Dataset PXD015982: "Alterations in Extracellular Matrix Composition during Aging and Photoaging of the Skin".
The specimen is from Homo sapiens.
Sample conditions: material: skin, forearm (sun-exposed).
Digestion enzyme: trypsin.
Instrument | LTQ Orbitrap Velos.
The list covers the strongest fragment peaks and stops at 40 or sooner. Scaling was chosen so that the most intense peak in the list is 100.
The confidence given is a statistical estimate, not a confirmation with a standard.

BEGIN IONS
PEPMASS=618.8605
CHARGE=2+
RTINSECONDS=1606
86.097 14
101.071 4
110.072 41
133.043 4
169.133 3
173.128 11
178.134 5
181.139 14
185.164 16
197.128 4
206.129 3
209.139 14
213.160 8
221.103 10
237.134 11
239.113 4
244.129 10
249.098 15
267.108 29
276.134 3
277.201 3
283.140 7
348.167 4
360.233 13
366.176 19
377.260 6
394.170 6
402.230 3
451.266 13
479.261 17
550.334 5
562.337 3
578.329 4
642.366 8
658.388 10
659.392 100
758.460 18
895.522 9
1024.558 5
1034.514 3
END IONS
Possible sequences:
1) LVEHVPGQPVR[Label:13C(6)] (0.99)
Modified residues: a heavy SILAC label on R11
Formula: C49[13C]6H91N17O15
Calculated monoisotopic mass: 1235.7082 Da
Explained intensity: 85%
Bonds covered: 7 of 10
Protein: Laminin subunit alpha-2 (LAMA2, P24043)
Order not shown by the fragments: L1-V2, G7-Q8, P9-V10
Explained peaks: y6 = 659.392 | Imm-H = 110.072 | internal-EH = 267.108 | internal-VEH = 366.176 | y7 = 758.460 | b4 = 479.261 | a2 = 185.164 | internal-EH-H2O = 249.098 | y1 = 181.139 | Imm-L/I = 86.097 | internal-HV-CO = 209.139 | y3-NH3 = 360.233 | a4 = 451.266 | internal-HV = 237.134 | y8 = 895.522 | b2 = 213.160 | y6-NH3 = 642.366 | internal-PGQ = 283.140 | y3 = 377.260 | y9 = 1024.558 | a5 = 550.334 | internal-VP = 197.128 | b5 = 578.329 | Imm-Q = 101.071 | internal-VEH-H2O = 348.167 | internal-EH-CO = 239.113 | y5 = 562.337 | internal-VP-CO = 169.133